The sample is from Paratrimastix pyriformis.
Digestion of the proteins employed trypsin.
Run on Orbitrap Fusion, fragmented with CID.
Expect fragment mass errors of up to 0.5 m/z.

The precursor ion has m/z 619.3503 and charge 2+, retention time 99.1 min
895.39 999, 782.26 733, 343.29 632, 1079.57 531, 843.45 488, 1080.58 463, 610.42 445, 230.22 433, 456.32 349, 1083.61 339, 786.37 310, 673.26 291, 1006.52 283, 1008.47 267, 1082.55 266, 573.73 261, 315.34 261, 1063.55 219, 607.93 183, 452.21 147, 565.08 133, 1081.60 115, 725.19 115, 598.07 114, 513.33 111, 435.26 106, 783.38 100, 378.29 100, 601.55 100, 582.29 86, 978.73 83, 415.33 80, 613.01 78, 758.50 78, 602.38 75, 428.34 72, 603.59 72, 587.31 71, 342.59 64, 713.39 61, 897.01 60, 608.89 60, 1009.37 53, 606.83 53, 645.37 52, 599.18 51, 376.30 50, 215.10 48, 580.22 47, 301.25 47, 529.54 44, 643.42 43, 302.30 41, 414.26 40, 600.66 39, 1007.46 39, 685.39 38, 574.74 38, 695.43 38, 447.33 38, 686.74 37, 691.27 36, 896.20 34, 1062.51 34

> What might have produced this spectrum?
[TMT6plex]-LLGC[Carbamidomethyl]LGYGR, probability 99%

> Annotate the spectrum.
- y4, 452.21
- y6, 725.19
- y7, 782.26
- y8, 895.39
- b1, 343.29
- b2, 456.32
- b3, 513.33
- b4, 673.26
- b5, 786.37
- b6, 843.45
- b7, 1006.52
- b8, 1063.55
- y2-NH3, 215.10
- a1, 315.34
- a2, 428.34
- a4, 645.37
- a5, 758.50
- p-H2O^2, 610.42
- y7 isotope, 783.38
- y8 isotope, 896.20
- b7 isotope, 1007.46